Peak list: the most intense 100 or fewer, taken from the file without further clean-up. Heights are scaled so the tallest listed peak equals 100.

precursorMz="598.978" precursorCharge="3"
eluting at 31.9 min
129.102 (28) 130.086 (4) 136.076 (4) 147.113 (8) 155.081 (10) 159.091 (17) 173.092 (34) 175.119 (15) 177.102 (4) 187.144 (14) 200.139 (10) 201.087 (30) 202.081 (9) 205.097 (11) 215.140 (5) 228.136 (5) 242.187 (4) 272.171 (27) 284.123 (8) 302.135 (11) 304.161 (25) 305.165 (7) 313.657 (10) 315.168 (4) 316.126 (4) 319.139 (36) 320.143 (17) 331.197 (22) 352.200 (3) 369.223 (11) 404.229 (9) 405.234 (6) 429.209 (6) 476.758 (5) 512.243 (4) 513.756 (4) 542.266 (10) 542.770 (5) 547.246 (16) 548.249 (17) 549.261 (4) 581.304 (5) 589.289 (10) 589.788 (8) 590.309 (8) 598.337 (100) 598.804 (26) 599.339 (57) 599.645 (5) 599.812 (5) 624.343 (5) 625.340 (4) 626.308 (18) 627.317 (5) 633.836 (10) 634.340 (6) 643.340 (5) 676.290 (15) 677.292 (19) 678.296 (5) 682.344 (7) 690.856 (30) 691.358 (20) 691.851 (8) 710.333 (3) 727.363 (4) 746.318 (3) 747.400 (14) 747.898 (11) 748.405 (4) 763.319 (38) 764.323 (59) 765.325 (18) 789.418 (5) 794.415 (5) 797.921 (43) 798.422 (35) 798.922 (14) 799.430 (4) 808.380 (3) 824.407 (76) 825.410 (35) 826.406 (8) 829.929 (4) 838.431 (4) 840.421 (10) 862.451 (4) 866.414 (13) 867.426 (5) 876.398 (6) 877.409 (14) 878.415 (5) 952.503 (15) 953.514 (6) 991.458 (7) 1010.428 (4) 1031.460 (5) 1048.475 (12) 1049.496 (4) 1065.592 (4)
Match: AETLNSNIKPTPC(cam)PPR (0.99)
Matched intensity: 42%
Backbone bonds with an ion: 11 of 15
Protein's organism: Nasonia vitripennis
Ion assignments: 173.09 [a2], 175.12 [y1], 187.14 [internal TL-CO], 200.14 [internal LN-CO], 201.09 [b2], 202.08 [internal NS], 215.14 [internal TL], 228.14 [internal LN], 242.19 [internal IK], 272.17 [y2], 284.12 [b3-H2O], 302.14 [b3], 313.66 [y5 2+], 315.17 [internal LNS], 316.13 [internal NSN], 352.20 [y3-NH3], 369.22 [y3], 429.21 [internal LNSN], 476.76 [y8 2+], 626.31 [y5], 633.84 [b12 2+], 634.34 [b12 2+ iso1], 682.34 [y12-NH3 2+], 690.86 [y12 2+], 691.36 [y12 2+ iso1], 710.33 [y6-NH3], 747.40 [y13 2+], 747.90 [y13 2+ iso1], 748.41 [y13 2+ iso2], 797.92 [y14 2+], 798.42 [y14 2+ iso1], 798.92 [y14 2+ iso2], 799.43 [y14 2+ iso3], 824.41 [y7], 825.41 [y7 iso1], 826.41 [y7 iso2], 952.50 [y8], 953.51 [y8 iso1], 1065.59 [y9]
Probable second peptide in the scan: FGNLSEGADER/2 at m/z 597.77, with 205.10 [b2], 304.16 [y2], 319.14 [b3], 547.25 [y5], 676.29 [y6], 763.32 [y7]

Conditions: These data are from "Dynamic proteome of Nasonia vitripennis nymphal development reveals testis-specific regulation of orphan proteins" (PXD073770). The sample is from Nasonia vitripennis. The sample was digested using trypsin. Spectra from Q Exactive HF.